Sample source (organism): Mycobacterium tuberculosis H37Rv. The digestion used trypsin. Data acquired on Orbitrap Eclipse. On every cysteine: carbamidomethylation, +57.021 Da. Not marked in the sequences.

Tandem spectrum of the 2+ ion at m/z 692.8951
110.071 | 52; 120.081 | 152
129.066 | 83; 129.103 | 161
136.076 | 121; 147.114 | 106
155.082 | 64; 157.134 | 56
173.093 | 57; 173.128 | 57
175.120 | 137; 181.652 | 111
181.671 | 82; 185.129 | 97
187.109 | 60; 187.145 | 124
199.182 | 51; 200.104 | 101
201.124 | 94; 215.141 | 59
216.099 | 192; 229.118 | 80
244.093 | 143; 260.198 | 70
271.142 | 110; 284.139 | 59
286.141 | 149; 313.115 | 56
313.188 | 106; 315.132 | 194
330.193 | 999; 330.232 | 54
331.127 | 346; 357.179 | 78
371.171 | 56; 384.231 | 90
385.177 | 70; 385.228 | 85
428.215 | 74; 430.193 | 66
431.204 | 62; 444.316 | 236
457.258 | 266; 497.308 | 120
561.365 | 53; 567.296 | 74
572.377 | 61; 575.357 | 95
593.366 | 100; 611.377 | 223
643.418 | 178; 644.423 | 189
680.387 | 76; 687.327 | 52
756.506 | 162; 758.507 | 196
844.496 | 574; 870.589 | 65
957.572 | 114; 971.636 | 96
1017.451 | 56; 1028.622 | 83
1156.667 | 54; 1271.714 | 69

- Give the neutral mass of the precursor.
  The calculation (m/z − 1.00728) × 2 returns 1383.776 Da.

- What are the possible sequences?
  {"IDGAALPWSLTLK": "firm, 99%"}

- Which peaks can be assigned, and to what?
  y(1)-H2O 129.103
y(1) 147.114
a(2) 201.124
b(2) 229.118
y(2) 260.198
b(3) 286.141
b(4) 357.179
b(5) 428.215
y(5) 561.365
y(7) 844.496
y(8) 957.572
y(9) 1028.622
y(11) 1156.667
y(12) 1271.714
Another precursor seems to contribute: TNDVAGDGTTTATILAQALIK, charge 3, m/z 692.04; its peaks: b(2) 216.099, b(3) 331.127, b(4) 430.193, y(5) 572.377, y(6) 643.418, y(7) 756.506